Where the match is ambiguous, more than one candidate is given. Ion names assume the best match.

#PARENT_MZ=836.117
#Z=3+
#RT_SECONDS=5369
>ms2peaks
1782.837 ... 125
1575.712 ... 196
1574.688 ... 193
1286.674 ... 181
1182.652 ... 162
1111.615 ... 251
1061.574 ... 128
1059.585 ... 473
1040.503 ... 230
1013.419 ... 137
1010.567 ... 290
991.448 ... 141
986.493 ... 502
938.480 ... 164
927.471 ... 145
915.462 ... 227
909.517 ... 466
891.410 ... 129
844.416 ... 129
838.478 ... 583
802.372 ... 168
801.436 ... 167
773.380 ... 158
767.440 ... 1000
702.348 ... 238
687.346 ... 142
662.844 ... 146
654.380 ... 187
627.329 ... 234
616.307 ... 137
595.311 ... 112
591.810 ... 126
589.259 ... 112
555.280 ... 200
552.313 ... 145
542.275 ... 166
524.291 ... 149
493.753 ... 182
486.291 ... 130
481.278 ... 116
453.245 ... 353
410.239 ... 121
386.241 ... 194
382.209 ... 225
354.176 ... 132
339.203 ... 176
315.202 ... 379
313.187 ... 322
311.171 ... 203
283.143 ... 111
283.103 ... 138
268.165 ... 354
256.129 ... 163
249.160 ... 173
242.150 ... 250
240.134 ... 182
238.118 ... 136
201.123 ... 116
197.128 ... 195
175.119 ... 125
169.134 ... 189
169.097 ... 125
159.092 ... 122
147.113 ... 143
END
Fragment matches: 147.11 is y1 +K | 315.20 is y3 +PA | 386.24 is y4 +A | 767.44 is y9 | 838.48 is y10 +A | 909.52 is y11 +A | 1010.57 is y12 +T | 1111.62 is y13 +T | 1182.65 is y14 +A | 555.28 is b6 | 702.35 is b7 +F | 773.38 is b8 +A | 844.42 is b9 +A | 915.46 is b10 +A | 986.49 is b11 +A | 201.12 is y2-NH3 | 238.12 is internal PSA-H2O | 240.13 is internal AAP | 242.15 is internal VAA | 256.13 is internal PSA | 268.17 is internal APV | 311.17 is internal AAAP | 313.19 is internal VAAA | 339.20 is internal AAPV | 382.21 is internal PAAAA | 410.24 is internal PVAAA | 453.25 is internal PAAAAA
Possible sequences: {"LADPSAFAAAAPVAAATTAAPAAAAAPAK": "99%"}
Cleavages seen: 15 of 28
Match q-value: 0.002
Precursor neutral mass: 2505.329 Da
Peptide ends: one end was not made by the enzyme

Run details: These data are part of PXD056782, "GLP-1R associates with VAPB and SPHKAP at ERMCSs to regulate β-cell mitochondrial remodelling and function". Source species: Rattus norvegicus. Cleaved with trypsin. How were the spectra acquired? On Q Exactive, using HCD.